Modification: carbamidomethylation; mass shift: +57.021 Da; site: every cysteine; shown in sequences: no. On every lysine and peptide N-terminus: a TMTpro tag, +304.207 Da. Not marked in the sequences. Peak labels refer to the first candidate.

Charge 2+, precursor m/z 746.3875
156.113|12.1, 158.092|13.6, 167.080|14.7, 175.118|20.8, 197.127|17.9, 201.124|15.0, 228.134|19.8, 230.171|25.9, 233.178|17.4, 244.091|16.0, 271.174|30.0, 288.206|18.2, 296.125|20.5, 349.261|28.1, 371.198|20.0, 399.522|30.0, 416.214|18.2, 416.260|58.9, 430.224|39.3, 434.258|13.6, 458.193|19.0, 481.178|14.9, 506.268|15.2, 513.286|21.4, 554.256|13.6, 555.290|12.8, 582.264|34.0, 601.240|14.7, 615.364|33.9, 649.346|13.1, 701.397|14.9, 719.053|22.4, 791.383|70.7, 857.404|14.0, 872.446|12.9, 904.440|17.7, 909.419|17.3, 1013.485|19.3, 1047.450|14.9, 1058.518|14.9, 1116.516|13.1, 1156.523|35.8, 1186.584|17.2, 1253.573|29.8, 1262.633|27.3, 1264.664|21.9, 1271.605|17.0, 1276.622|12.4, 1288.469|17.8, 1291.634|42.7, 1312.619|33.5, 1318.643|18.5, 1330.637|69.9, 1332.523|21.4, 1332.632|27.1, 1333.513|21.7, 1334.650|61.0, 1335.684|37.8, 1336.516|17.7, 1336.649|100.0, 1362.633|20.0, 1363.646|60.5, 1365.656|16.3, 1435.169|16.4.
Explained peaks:
- y1+, 175.118
- y2+, 288.206
- y3+, 416.260
- y6+, 701.397
- y9+, 1058.518
- b1+, 434.258
- b4+, 791.383
- y1-NH3+, 158.092
- y2-NH3+, 271.174
- y4-H2O+, 513.286
- b8-H2O+, 1186.584
- a3+, 649.346
Suggested sequence: ENENIGDQLR (confidence 95%)
PTMs: only the fixed ones | Molecular formula: C55[13C]7H103N17[15N]2O23 | Backbone bonds with an ion: 5 of 9 | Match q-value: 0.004 | Taxon: Homo sapiens | Neutral mass: 1490.760 Da | Residues the ladder does not order: N2-N4, I5-D7

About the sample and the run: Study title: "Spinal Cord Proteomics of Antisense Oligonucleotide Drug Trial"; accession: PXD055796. The sample is from Homo sapiens. Post-mortem spinal cord tissue from C9orf72 ALS patients treated with the antisense oligonucleotide BIIB078, untreated C9orf72 ALS cases and controls was profiled by global proteomics to assess target engagement and proteome changes. Samples were TMT-multiplexed in two batches, each fractionated offline by high-pH reversed-phase chromatography. Experimental condition: run type: fraction series; material: spinal cord tissue; extract: high-pH reversed-phase peptide fraction; fraction: 25. Proteins were subjected to digestion with trypsin. The measurements used Orbitrap Astral as the mass spectrometer and HCD for fragmentation.